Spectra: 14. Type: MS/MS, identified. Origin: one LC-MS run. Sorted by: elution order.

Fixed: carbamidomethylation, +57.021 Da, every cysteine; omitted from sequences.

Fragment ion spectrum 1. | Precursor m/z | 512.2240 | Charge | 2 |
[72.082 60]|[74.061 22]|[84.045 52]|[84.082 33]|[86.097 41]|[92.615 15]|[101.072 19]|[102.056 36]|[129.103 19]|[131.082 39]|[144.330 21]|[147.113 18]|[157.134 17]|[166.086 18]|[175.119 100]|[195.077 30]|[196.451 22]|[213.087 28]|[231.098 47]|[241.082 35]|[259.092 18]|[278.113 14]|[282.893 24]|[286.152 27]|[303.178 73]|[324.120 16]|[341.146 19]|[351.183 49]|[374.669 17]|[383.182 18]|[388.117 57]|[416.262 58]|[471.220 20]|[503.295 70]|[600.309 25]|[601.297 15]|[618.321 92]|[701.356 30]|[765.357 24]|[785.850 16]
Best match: EEM(ox)DSLQR
Reliability: near certain, 99%
Formula: C39H66N12O18S
Monoisotopic mass: 1022.4339 Da
Ion assignments: immonium E-H2O at 84.045, immonium L/I at 86.097, immonium Q at 101.072, a1 at 102.056, y1 at 175.119, a2 at 231.098, b2-H2O at 241.082, b2 at 259.092, y2-NH3 at 286.152, y2 at 303.178, y6-CH4SO^2 at 351.183, y6-NH3^2 at 374.669, y6^2 at 383.182, b3-H2O at 388.117, y3 at 416.262, y4 at 503.295, y5-H2O at 600.309, y5-NH3 at 601.297, y5 at 618.321, y6-CH4SO at 701.356, y6 at 765.357

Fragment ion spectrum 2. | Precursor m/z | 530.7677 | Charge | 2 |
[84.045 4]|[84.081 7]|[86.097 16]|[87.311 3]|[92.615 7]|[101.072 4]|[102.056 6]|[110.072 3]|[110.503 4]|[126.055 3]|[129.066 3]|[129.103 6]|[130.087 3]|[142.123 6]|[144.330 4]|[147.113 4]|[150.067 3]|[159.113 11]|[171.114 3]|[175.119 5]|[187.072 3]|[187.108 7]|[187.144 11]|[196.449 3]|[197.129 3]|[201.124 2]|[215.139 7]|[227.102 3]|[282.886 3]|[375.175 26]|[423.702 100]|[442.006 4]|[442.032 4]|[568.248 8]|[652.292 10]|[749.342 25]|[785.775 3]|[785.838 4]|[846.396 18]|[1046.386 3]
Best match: ITPPSSSSER
Reliability: very likely, 90%
Formula: C43H73N13O18
Monoisotopic mass: 1059.5197 Da
Ion assignments: immonium E-H2O at 84.045, immonium L/I at 86.097, immonium E at 102.056, y1 at 175.119, a2 at 187.144, b2-H2O at 197.129, b2 at 215.139, y7^2 at 375.175, y8^2 at 423.702, y6 at 652.292, y7 at 749.342, y8 at 846.396

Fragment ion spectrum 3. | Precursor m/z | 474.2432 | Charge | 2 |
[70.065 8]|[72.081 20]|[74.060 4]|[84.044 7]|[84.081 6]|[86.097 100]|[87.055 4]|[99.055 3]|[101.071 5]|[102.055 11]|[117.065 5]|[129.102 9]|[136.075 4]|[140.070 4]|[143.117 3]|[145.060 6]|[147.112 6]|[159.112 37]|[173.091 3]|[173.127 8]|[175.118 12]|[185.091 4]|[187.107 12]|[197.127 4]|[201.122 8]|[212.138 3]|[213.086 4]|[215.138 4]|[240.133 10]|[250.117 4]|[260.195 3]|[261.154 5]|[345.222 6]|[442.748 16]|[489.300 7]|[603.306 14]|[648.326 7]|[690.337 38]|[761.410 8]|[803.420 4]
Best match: GSLSEEAVR
Reliability: near certain, 99%
Formula: C38H66N12O16
Monoisotopic mass: 946.4720 Da
Ion assignments: immonium V at 72.081, immonium E-H2O at 84.044, immonium L/I at 86.097, immonium E at 102.055, a2 at 117.065, b2 at 145.060, internal SL-CO at 173.127, y1 at 175.118, internal SL at 201.122, b3-H2O at 240.133, y3 at 345.222, y5 at 603.306, y6 at 690.337, y7 at 803.420

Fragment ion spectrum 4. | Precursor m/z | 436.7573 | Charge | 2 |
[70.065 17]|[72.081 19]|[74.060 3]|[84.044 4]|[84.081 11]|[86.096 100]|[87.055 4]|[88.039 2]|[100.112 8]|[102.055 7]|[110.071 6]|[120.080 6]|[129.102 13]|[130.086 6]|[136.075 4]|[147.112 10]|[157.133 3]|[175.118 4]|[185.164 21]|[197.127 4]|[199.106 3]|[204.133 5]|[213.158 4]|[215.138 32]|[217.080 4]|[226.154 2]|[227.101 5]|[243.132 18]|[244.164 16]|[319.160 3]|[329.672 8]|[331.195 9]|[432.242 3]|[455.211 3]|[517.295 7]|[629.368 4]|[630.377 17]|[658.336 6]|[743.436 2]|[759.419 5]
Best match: LELSVSPK
Reliability: near certain, 99%
Formula: C39H69N9O13
Monoisotopic mass: 871.5015 Da
Ion assignments: immonium P at 70.065, immonium V at 72.081, immonium E-H2O at 84.044, immonium K-NH3 at 84.081, immonium L/I at 86.096, immonium E at 102.055, y1-H2O at 129.102, y1-NH3 at 130.086, y1 at 147.112, a2 at 215.138, y2-H2O at 226.154, b2 at 243.132, y2 at 244.164, y3 at 331.195, y5 at 517.295, y6 at 630.377, y7 at 759.419

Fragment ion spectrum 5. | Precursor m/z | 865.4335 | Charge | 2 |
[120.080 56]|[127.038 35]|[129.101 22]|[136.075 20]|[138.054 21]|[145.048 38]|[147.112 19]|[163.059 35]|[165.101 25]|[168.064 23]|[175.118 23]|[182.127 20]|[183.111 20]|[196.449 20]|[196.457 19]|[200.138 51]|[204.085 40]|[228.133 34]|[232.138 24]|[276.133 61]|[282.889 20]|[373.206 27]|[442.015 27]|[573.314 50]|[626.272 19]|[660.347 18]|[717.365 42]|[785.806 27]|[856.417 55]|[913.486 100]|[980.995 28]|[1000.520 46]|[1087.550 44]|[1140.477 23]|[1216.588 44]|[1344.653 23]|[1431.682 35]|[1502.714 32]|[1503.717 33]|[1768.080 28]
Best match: QVASQESSPVGSPMLGR
Reliability: near certain, 99%
Formula: C71H120N22O26S
Monoisotopic mass: 1728.8465 Da
Ion assignments: y1 at 175.118, a2 at 200.138, b2 at 228.133, y2 at 232.138, y5 at 573.314, b6-NH3 at 626.272, y6 at 660.347, y7 at 717.365, prec-H2O^2 at 856.417, y9 at 913.486, y10 at 1000.520, y11 at 1087.550, y12 at 1216.588, y13 at 1344.653, y14 at 1431.682, y15 at 1502.714, y15 isotope at 1503.717

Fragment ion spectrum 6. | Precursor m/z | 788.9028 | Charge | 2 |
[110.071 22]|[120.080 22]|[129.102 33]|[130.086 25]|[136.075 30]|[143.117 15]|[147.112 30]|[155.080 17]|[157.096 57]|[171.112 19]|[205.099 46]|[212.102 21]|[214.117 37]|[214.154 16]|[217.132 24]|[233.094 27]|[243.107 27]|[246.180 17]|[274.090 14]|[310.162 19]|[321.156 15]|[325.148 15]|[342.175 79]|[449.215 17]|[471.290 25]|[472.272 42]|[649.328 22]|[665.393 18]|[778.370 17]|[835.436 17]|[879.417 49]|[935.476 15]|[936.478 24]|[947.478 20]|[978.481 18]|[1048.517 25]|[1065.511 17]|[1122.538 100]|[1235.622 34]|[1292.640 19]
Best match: GLNPFTSSSTNPNLK
Reliability: very likely, 90%
Formula: C68H109N19O24
Monoisotopic mass: 1575.7893 Da
Ion assignments: immonium F at 120.080, y1-H2O at 129.102, y1-NH3 at 130.086, a2 at 143.117, y1 at 147.112, b2 at 171.112, y4 at 471.290, y9 at 947.478, y10 at 1048.517, y12 at 1292.640

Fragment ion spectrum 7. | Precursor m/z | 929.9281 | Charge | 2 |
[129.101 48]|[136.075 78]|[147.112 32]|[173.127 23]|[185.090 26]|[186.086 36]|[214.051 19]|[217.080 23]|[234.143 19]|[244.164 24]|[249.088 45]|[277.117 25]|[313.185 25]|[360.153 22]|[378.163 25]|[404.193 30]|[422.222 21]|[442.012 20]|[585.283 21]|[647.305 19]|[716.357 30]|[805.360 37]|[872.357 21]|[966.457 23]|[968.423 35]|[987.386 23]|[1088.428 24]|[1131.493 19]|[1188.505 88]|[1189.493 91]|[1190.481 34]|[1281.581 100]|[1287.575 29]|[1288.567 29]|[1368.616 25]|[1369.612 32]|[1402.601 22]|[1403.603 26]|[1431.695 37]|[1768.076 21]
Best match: FETLSPSMGYVSGEQAR
Reliability: very likely, 90%
Formula: C80H123N21O28S
Monoisotopic mass: 1857.8567 Da
Ion assignments: immonium Y at 136.075, b2 at 277.117, b3-H2O at 360.153, b3 at 378.163, y6 at 647.305, y9 at 966.457, y12 at 1281.581, y13 at 1368.616, y13 isotope at 1369.612
Probably mixed in: LSANADVGYYSWQCPK, 2+, precursor 929.93. Ions: y1 at 147.112, y2 at 244.164, y3 at 404.193, y6 at 805.360, y7 at 968.423, y8 at 1131.493, y9 at 1188.505, y10 at 1287.575, y11 at 1402.601

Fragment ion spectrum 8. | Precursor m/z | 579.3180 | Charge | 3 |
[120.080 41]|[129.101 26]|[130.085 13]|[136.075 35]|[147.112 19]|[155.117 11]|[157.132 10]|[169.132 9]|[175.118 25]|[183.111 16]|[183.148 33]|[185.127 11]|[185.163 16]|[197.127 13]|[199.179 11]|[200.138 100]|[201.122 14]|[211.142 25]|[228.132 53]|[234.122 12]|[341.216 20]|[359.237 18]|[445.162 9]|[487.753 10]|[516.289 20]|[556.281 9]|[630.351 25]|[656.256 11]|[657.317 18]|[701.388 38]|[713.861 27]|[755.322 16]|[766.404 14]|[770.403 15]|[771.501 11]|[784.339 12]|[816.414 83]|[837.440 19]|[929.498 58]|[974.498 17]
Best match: VPLIAMHHAYVVTER
Reliability: near certain, 99%
Formula: C79H126N22O20S
Monoisotopic mass: 1734.9239 Da
Ion assignments: immonium Y at 136.075, a2 at 169.132, y1 at 175.118, b2 at 197.127, y8^2 at 487.753, y9^2 at 556.281, y11^2 at 657.317, y12^2 at 713.861, y6 at 766.404, y13^2 at 770.403, y7 at 837.440, y8 at 974.498

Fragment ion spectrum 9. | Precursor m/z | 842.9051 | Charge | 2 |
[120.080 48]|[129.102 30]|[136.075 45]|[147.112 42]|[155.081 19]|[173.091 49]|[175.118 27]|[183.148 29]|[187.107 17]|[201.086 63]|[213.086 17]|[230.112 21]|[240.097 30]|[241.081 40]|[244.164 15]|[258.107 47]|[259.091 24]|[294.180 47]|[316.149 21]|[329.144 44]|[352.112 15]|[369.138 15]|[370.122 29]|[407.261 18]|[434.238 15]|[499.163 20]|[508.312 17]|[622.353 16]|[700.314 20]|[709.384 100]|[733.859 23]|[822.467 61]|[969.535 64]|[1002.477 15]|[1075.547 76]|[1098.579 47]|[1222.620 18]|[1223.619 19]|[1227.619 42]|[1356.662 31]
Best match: AEQEEEFISNTLFK
Reliability: near certain, 99%
Formula: C75H113N17O27
Monoisotopic mass: 1683.7992 Da
Ion assignments: immonium F at 120.080, y1-H2O at 129.102, y1 at 147.112, a2 at 173.091, b2 at 201.086, internal EQ-CO at 230.112, internal EQ-H2O at 240.097, internal EE-H2O at 241.081, internal EQ at 258.107, internal EE at 259.091, y2 at 294.180, b3 at 329.144, y3 at 407.261, y4 at 508.312, y5 at 622.353, y6 at 709.384, y12-H2O^2 at 733.859, y7 at 822.467, y8 at 969.535, y9 at 1098.579, y10 at 1227.619, y11 at 1356.662

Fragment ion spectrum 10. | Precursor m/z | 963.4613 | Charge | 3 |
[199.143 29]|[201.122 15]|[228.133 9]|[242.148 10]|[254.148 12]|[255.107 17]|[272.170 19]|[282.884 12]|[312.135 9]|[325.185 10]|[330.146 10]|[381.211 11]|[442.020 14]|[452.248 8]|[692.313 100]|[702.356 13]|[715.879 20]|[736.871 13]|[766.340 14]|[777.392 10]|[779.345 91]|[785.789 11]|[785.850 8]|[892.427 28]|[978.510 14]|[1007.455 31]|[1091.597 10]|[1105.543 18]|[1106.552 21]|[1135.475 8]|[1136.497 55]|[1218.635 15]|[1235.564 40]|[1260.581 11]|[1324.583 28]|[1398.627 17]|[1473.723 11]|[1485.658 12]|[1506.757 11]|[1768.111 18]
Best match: VVLQSGKDDYINASYVEDLSPYCPR
Reliability: near certain, 99%
Formula: C127H194N32O43S
Monoisotopic mass: 2887.3698 Da
Ion assignments: b2 at 199.143, internal LS at 201.122, internal IN at 228.133, internal LQ at 242.148, y2 at 272.170, y5 at 692.313, b13^2 at 702.356, b14-H2O^2 at 736.871, y6 at 779.345, y7 at 892.427, y8 at 1007.455, b10 at 1105.543, b10 isotope at 1106.552, y9 at 1136.497, b11 at 1218.635, y10 at 1235.564, y11 at 1398.627, b14-NH3 at 1473.723, y12 at 1485.658

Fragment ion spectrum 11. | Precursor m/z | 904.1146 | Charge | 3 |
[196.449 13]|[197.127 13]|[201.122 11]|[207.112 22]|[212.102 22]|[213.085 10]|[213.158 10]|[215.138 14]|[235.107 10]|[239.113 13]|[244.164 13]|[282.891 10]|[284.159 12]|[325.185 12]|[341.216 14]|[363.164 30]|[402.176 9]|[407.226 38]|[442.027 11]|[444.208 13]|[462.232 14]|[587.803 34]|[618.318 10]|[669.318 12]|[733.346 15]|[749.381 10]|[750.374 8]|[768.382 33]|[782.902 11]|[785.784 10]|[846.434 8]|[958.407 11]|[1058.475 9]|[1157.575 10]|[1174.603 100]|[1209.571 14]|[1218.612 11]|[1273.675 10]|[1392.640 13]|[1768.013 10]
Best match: SFQVNGDSAETSLTVPNLTENVPYK
Reliability: very likely, 90%
Formula: C118H184N30O43
Monoisotopic mass: 2709.3134 Da
Ion assignments: internal VP at 197.127, internal SL at 201.122, a2 at 207.112, internal PN at 212.102, internal LT at 215.138, b2 at 235.107, internal PNL at 325.185, b3 at 363.164, y3 at 407.226, internal TENV at 444.208, b4 at 462.232, y10^2 at 587.803, internal PNLTEN at 669.318, y6 at 749.381, y10-NH3 at 1157.575, y10 at 1174.603, y11 at 1273.675

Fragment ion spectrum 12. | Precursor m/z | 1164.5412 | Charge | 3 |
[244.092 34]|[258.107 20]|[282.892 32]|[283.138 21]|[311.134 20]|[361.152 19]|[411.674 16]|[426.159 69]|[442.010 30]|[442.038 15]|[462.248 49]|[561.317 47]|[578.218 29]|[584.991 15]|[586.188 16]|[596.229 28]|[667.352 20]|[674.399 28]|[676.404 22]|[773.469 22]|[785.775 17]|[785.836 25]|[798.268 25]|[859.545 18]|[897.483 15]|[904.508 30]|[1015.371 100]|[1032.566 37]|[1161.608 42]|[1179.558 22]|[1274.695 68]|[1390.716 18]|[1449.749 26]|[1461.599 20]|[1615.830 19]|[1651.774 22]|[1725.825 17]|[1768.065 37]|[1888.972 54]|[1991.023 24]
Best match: (pyro)-QAGADCTEQAVECVTPTTDTVLEQMVLVMGVR
Reliability: very likely, 90%
Formula: C144H239N39O53S4
Monoisotopic mass: 3490.6088 Da
Ion assignments: internal GAD at 244.092, internal EQ at 258.107, a4 at 283.138, b4 at 311.134, internal CVT at 361.152, b5 at 426.159, y4 at 462.248, y5 at 561.317, b6 at 586.188, y6 at 674.399, y7 at 773.469, b8-H2O at 798.268, y8 at 904.508, b10 at 1015.371, y9 at 1032.566, y10 at 1161.608, y11 at 1274.695, y17 at 1888.972

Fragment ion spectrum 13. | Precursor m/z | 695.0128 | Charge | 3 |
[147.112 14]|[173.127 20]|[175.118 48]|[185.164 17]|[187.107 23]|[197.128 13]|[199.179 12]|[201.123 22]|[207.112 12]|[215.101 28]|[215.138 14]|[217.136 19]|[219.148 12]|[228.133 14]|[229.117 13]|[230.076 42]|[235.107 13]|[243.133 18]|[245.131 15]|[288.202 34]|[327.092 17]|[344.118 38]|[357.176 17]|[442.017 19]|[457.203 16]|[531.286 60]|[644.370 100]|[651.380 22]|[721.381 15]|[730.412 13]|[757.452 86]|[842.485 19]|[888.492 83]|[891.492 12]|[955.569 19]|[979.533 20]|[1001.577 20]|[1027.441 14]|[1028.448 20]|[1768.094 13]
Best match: DNNISFDEFLMILNELR
Reliability: near certain, 99%
Formula: C92H143N23O30S
Monoisotopic mass: 2082.0092 Da
Ion assignments: internal IS-CO at 173.127, y1 at 175.118, internal IS at 201.123, internal SF-CO at 207.112, internal EL-CO at 215.138, internal LM-CO at 217.136, internal NI at 228.133, b2 at 230.076, internal SF at 235.107, internal EL at 243.133, internal LM at 245.131, y2 at 288.202, b3-NH3 at 327.092, b3 at 344.118, internal LNE at 357.176, b4 at 457.203, y4 at 531.286, y5 at 644.370, y6 at 757.452, y7 at 888.492, y8 at 1001.577

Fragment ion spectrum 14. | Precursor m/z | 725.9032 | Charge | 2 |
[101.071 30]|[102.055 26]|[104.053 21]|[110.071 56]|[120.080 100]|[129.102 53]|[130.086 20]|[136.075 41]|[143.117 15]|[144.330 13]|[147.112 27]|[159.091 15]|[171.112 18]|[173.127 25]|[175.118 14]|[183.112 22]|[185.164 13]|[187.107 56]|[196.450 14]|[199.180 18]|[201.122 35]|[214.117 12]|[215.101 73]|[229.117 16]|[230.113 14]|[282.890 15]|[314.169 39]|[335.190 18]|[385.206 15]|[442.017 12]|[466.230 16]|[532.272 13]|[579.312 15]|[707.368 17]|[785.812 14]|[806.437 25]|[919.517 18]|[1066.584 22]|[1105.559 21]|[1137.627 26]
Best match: DVVAFLVQLMSTK
Reliability: near certain, 99%
Formula: C66H111N15O19S
Monoisotopic mass: 1449.7901 Da
Ion assignments: immonium Q at 101.071, immonium M at 104.053, immonium F at 120.080, y1-H2O at 129.102, y1-NH3 at 130.086, internal VA-CO at 143.117, y1 at 147.112, internal VA at 171.112, a2 at 187.107, b2 at 215.101, b3 at 314.169, y3 at 335.190, b4 at 385.206, y4 at 466.230, b5 at 532.272, y5 at 579.312, y6 at 707.368, y7 at 806.437, y8 at 919.517, y9 at 1066.584, y10 at 1137.627

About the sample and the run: organism=Sparus aurata. Sample details: material: skin mucus; treatment: hypoxia. The proteins had been digested by trypsin. What were the spectra measured on? Q Exactive.